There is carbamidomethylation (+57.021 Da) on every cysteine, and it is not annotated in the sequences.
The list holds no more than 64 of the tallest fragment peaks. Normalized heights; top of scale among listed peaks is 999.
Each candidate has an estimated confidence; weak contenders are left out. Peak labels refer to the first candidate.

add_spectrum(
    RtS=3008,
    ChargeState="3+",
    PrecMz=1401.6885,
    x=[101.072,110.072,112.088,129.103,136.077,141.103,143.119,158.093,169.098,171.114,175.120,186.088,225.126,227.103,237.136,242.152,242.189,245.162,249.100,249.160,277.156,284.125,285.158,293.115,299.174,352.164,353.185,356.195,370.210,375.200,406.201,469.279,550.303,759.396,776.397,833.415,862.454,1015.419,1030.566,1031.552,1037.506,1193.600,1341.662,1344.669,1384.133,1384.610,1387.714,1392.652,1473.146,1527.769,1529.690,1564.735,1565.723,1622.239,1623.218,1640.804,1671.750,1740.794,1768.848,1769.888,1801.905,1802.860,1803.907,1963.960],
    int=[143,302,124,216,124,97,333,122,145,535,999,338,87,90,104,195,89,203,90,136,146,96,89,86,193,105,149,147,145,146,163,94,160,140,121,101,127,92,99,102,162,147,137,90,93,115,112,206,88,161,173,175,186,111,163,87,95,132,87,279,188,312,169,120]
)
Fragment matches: 101.072 = imm(Q); 110.072 = imm(H); 112.088 = imm(R-NH3); 143.119 = a2; 158.093 = y1-NH3; 171.114 = b2; 175.120 = y1; 284.125 = int(GPE); 285.158 = int(VGQ); 299.174 = int(GQL); 352.164 = int(HVD); 356.195 = b4; 370.210 = int(QLQ); 469.279 = b5; 550.303 = y4; 776.397 = y6; 833.415 = y7; 862.454 = b8; 1037.506 = y9; 1193.600 = y11
Possible identities:
1. AVGQLQQHVDAICPPSMRDESDEIWFGVGFGPEFLDR, 90%
Modified residues: only the fixed ones
Calculated monoisotopic mass: 4201.9626 Da
Mass error: +19.3 ppm
Matched intensity: 40%
Cleavages seen: 10 of 36
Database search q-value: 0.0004
Measured neutral mass: 4202.044 Da

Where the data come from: The study's record names Rattus norvegicus and Clonorchis sinensis. Sample details: time: adult stage. The digesting enzyme was trypsin. MS used: LTQ Orbitrap Elite.